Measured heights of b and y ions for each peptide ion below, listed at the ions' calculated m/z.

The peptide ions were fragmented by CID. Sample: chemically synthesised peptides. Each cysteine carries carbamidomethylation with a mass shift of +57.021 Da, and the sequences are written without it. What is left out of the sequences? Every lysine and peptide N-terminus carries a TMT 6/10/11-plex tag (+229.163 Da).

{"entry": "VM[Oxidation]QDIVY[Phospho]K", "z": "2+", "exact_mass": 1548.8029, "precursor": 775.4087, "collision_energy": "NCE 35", "peaks": [[329.2386,25,"b1"],[376.2757,15,"y1"],[476.2740,9,"b2"],[604.3326,12,"b3"],[611.2930,1,"y7(2+)"],[619.3054,28,"y2"],[718.3738,40,"y3"],[719.3596,78,"b4"],[831.4579,100,"y4"],[832.4436,47,"b5"],[931.5120,18,"b6"],[946.4848,19,"y5"],[1074.5433,1,"y6"],[1174.5416,10,"b7"],[1221.5787,20,"y7"]]}

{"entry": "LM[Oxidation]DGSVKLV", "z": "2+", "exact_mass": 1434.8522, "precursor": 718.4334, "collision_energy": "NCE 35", "peaks": [[343.2543,7,"b1"],[603.3519,13,"b7(2+)"],[605.3166,33,"b3"],[659.8939,27,"b8(2+)"],[687.4966,100,"y4"],[831.5501,53,"y6"]]}

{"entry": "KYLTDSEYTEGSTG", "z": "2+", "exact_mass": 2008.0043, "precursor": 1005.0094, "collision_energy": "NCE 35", "peaks": [[450.1831,3,"y5"],[551.2308,4,"y6"],[587.4281,13,"b1"],[648.3660,35,"b7(2+)"],[714.2941,4,"y7"],[729.8976,57,"b8(2+)"],[750.4915,8,"b2"],[780.4215,50,"b9(2+)"],[843.3367,1,"y8"],[844.9428,88,"b10(2+)"],[863.5755,15,"b3"],[873.4536,100,"b11(2+)"],[916.9695,98,"b12(2+)"],[930.3687,8,"y9"],[964.6232,12,"b4"],[967.4934,29,"b13(2+)"],[1079.6501,71,"b5"],[1146.4434,1,"y11"],[1166.6821,7,"b6"],[1295.7247,29,"b7"],[1458.7881,27,"b8"],[1559.8357,9,"b9"],[1688.8783,4,"b10"],[1745.8998,3,"b11"]]}